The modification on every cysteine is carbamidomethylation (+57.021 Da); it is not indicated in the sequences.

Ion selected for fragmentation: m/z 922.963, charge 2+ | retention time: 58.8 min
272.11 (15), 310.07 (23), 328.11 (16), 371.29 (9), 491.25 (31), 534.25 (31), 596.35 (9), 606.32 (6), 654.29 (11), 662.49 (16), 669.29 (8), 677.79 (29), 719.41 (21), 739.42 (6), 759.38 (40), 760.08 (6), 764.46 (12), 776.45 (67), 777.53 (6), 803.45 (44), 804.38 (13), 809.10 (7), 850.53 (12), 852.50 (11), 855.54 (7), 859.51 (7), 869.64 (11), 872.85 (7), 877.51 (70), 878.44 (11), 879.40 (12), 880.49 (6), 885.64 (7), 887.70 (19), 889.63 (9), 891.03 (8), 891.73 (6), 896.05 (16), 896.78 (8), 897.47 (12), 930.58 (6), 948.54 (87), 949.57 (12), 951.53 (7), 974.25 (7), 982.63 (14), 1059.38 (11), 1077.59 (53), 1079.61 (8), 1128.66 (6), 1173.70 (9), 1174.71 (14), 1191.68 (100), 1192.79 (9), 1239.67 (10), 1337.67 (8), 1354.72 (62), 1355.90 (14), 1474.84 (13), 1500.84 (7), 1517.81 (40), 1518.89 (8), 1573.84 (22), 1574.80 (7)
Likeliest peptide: (+27.99)-ISVYYNEATGGKYVPR, 85%
Molecular formula: C84H125N21O26; Theoretical neutral mass: 1843.9105 Da; Intensity explained: 77%; From protein: Tubulin beta-5 chain (Tubb5, P99024); Species: Mus musculus; Residues whose order the peaks leave open: P15-R16
Assigned peaks: 272.11 (y2), 310.07 (b3-H2O), 328.11 (b3), 371.29 (y3), 491.25 (b4), 534.25 (y4), 596.35 (y11^2+), 654.29 (b5), 662.49 (y5), 677.79 (y12^2+), 719.41 (y6), 759.38 (y13^2+ or y7-NH3), 776.45 (y7), 777.53 (y7 M+1), 809.10 (y14^2+), 852.50 (y15^2+), 859.51 (y8-H2O), 877.51 (y8), 878.44 (y8 M+1), 879.40 (b7-H2O), 897.47 (b7), 930.58 (y9-H2O), 948.54 (y9), 949.57 (y9 M+1), 951.53 (b8-NH3), 1077.59 (y10), 1173.70 (y11-H2O), 1191.68 (y11), 1192.79 (y11 M+1), 1337.67 (y12-NH3), 1354.72 (y12), 1355.90 (y12 M+1), 1474.84 (b13), 1500.84 (y13-NH3), 1517.81 (y13), 1518.89 (y13 M+1), 1573.84 (b14), 1574.80 (b14 M+1)

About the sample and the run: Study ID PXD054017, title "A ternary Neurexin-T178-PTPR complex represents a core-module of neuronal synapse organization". The study covers Mus musculus and Rattus norvegicus. Experimental condition: material: brain membrane fraction; treatment: affinity purification with anti-RTN4R; method: Orbitrap Elite, CID top10. Protein cleavage by trypsin. Expect fragment mass errors of up to 0.5 m/z.